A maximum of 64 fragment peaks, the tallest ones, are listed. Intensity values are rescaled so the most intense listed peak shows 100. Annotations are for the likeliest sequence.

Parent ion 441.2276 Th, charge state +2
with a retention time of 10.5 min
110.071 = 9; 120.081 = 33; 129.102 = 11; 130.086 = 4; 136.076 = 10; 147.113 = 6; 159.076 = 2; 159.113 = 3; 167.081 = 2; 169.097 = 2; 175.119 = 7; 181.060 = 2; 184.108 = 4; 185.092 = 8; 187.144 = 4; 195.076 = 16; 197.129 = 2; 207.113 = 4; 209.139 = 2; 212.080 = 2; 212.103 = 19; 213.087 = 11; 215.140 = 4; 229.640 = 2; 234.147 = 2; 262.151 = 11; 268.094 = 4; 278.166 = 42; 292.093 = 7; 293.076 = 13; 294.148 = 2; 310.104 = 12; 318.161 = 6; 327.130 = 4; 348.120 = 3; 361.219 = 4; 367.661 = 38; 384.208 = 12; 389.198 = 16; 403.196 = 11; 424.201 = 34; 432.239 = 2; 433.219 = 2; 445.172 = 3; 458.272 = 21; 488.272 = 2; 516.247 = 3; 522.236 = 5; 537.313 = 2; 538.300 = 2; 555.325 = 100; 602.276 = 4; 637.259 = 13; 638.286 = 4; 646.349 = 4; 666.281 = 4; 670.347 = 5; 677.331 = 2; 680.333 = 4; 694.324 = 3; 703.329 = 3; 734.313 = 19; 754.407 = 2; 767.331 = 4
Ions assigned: 175.119 y1 | 184.108 a2 | 185.092 internal-PD-CO | 195.076 b2-NH3 | 197.129 internal-PV | 212.103 b2 | 213.087 internal-PD | 229.640 y4++ | 262.151 y2 | 278.166 y5++ | 310.104 b3-NH3 | 327.130 b3 | 361.219 y3 | 384.208 y7++ | 458.272 y4 | 537.313 y5-H2O | 538.300 y5-NH3 | 555.325 y5 | 670.347 y6
Proposed peptide: NPDPPVSR
Confidence: 99%
Modified residues: none | Formula: C37H60N12O13 | Precursor mass error: +0.4 ppm | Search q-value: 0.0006 | Protein's organism: Mus musculus | Neutral mass: 880.441 Da | Order not fixed by the main ion series: none

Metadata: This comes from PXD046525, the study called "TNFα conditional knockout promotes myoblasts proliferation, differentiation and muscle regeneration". Sampled organism(s): Mus musculus. Experimental condition: material: primary myoblasts; genotype: floxed control (Tnf flox); time: 2 days differentiation; extract: cytoplasmic protein fraction. The protease here was trypsin. Spectra were acquired by HCD fragmentation; the instrument was Orbitrap Exploris 480.